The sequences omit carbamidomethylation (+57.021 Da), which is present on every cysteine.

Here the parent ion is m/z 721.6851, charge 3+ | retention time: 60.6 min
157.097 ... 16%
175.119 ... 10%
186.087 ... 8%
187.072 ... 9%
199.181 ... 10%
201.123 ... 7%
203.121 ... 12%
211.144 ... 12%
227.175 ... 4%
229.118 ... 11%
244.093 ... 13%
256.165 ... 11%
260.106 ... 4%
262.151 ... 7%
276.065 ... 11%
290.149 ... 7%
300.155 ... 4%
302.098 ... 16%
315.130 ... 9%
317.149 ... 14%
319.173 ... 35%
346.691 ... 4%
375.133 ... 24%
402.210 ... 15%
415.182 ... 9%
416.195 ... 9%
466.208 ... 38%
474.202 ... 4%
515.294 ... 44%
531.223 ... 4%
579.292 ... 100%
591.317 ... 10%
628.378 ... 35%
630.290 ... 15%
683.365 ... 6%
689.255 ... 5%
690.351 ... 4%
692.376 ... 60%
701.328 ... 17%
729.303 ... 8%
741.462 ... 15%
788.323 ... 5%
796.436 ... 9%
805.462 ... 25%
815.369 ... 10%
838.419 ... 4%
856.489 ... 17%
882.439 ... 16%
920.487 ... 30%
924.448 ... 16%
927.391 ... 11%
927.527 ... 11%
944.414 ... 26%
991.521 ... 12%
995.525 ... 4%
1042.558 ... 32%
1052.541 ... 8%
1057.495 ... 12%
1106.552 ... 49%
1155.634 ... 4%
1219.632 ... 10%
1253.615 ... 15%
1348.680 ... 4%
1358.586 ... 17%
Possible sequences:
- GVVCDVANEIDADLIIM(+15.99)GSR	99%
Molecular formula: C89H151N25O33S2
Monoisotopic mass: 2162.0348 Da
Error: -0.6 ppm
Cleavages seen: 18 of 19
From protein: Slr0244 protein (slr0244, P72700)
Protein positions: 84-103
Protein's organism: Synechocystis sp.
Precursor neutral mass: 2162.033 Da
Residues the ladder does not order: G1-V2
Fragment matches: y5 at 579.292 | y6 at 692.376 | y10 at 1106.552 | y5-CH4SO at 515.294 | y4 at 466.208 | y3 at 319.173 | y6-CH4SO at 628.378 | y10-CH4SO at 1042.558 | y8 at 920.487 | b9 at 944.414 | y7 at 805.462 | internal-VCD at 375.133 | b7 at 701.328 | b13 at 1358.586 | y8-CH4SO at 856.489 | b2 at 157.097 | internal-DAD at 302.098 | y7-CH4SO at 741.462 | y4-CH4SO at 402.210 | b6 at 630.290 | internal-NE at 244.093 | y9 at 991.521 | b10 at 1057.495 | b9-NH3 at 927.391 | y9-CH4SO at 927.527 | internal-ID at 229.118 | b3 at 256.165 | internal-CD at 276.065 | internal-LI-CO at 199.181 | y11 at 1219.632 | b8 at 815.369 | y1 at 175.119 | b4 at 416.195 | internal-ANE at 315.130 | internal-IDAD at 415.182 | internal-DA at 187.072 | internal-AN at 186.087 | internal-ID-CO at 201.123 | y5^2 at 290.149 | y2 at 262.151 | internal-IDA at 300.155 | b5 at 531.223 | internal-LI at 227.175 | y11-CH4SO at 1155.634 | y12 at 1348.680 | y6^2 at 346.691 | internal-VVCD at 474.202 | internal-VC at 260.106

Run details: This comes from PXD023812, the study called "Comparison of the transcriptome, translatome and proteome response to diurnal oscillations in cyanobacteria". Sampled organism(s): Synechocystis sp. PCC 6803 substr. GT-I. Peptides were produced with trypsin as the protease. Run on Q Exactive HF, fragmented with HCD.